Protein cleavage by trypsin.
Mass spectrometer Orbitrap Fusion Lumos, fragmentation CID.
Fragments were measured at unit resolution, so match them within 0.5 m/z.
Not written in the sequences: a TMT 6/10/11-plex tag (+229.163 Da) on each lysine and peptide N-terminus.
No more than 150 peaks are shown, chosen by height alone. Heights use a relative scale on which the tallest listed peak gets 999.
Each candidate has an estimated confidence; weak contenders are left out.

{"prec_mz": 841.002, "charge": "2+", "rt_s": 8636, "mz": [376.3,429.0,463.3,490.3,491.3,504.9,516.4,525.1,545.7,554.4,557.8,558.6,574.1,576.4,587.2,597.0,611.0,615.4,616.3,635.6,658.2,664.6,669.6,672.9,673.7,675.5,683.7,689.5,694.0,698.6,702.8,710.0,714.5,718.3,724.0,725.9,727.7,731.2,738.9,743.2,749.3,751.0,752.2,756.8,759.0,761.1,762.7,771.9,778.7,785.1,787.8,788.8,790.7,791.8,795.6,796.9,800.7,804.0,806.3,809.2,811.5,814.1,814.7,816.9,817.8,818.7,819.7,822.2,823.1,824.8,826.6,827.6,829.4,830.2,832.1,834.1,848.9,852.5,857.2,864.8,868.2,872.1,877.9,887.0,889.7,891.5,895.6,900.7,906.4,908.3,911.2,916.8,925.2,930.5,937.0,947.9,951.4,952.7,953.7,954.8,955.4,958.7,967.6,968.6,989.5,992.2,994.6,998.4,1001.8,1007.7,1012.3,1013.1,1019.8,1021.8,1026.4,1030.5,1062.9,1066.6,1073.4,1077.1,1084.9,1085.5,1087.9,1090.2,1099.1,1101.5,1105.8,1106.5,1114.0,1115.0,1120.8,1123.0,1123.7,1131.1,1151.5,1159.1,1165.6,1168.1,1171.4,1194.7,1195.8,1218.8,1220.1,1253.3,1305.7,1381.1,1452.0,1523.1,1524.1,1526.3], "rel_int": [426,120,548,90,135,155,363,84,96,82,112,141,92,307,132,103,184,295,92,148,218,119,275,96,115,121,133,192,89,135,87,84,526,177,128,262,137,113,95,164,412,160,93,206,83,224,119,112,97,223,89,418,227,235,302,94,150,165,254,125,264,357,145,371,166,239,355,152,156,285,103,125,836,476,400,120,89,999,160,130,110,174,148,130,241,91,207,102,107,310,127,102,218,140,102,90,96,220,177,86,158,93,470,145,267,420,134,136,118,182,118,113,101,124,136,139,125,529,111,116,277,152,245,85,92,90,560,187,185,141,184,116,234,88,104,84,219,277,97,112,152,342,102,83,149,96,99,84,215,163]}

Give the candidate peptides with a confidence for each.
AQSVVDYLISK [confident, 99%]

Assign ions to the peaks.
376.3: y1+, 463.3: y2+, 576.4: y3+, 689.5: y4+, 852.5: y5+, 967.6: y6+, 1066.6: y7+, 516.4: b3+, 615.4: b4+, 714.5: b5+, 829.4: b6+, 1218.8: b9+, 1305.7: b10+, 811.5: b6-H2O+, 832.1: precursor-H2O++, 616.3: b4+ isotope, 968.6: y6+ isotope